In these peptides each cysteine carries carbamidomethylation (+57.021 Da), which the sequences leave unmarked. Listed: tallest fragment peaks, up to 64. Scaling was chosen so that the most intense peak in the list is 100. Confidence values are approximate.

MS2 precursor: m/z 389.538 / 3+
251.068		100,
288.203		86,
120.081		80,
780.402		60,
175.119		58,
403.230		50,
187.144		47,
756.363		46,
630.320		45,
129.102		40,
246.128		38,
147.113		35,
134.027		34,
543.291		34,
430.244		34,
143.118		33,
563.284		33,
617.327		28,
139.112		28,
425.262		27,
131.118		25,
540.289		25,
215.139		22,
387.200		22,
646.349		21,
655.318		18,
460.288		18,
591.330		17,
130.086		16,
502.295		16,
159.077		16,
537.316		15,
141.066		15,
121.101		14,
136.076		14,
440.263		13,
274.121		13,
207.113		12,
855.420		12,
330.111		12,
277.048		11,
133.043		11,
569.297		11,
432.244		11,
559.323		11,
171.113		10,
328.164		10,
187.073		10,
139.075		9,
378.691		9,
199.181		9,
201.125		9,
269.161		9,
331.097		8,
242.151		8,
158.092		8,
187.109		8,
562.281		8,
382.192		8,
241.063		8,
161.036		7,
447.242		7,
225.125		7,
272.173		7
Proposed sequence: CIIPNHEK(fo)K
Certainty: 0.85
Elemental formula: C50H83N15O15S
Intensity explained: 18%
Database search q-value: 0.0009
Organism: Homo sapiens
Observed mass: 1165.592 Da
Residues the ladder does not order: C1-I2, P4-N5, E7-K8
Peak labels:
- 147.113: y1
- 432.244: y3
- 569.297: y4
- 780.402: y6
- 447.242: y7²⁺
- 274.121: b2
- 387.200: b3
- 129.102: y1-H2O
- 130.086: y1-NH3
- 382.192: y6-NH3²⁺
- 133.043: a1
- 246.128: a2

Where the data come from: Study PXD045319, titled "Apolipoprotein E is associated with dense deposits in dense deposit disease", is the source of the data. Organism of origin: Homo sapiens. The study compares the glomerular proteome of two forms of C3 glomerulopathy, dense deposit disease and C3 glomerulonephritis, to explain why deposits appear dense only in dense deposit disease. Glomeruli were laser-microdissected from kidney biopsies of patient cases and controls and analysed by label-free LC-MS/MS. Experimental condition: material: laser-microdissected glomeruli (FFPE kidney biopsy). Enzyme used for proteolysis: trypsin.